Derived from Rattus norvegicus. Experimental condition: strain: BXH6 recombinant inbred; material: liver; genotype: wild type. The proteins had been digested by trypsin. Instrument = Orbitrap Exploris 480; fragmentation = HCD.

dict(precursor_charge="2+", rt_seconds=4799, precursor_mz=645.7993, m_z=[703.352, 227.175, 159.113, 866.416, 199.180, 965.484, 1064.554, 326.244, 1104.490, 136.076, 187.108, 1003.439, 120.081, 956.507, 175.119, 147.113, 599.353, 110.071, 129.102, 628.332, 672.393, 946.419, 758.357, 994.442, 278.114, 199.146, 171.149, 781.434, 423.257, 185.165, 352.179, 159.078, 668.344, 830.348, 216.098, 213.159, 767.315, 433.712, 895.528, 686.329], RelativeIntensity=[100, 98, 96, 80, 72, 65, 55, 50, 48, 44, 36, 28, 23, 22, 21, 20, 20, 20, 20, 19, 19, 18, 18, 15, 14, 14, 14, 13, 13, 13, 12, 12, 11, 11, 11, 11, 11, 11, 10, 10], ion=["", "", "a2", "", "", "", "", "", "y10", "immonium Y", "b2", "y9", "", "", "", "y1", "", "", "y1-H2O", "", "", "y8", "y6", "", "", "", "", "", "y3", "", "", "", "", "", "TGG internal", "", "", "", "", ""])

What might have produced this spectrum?
SVTGGMC(mmts)SVYLK
Probability correct: 0.99

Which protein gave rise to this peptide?
Transcription elongation factor SPT5 (Supt5h, A0A8I5ZR84), residues 1081 to 1092.

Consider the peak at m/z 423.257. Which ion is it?
mz=423.257; ion=y3; description=the last 3 residues (YLK), charge 1+

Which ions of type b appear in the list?
b2.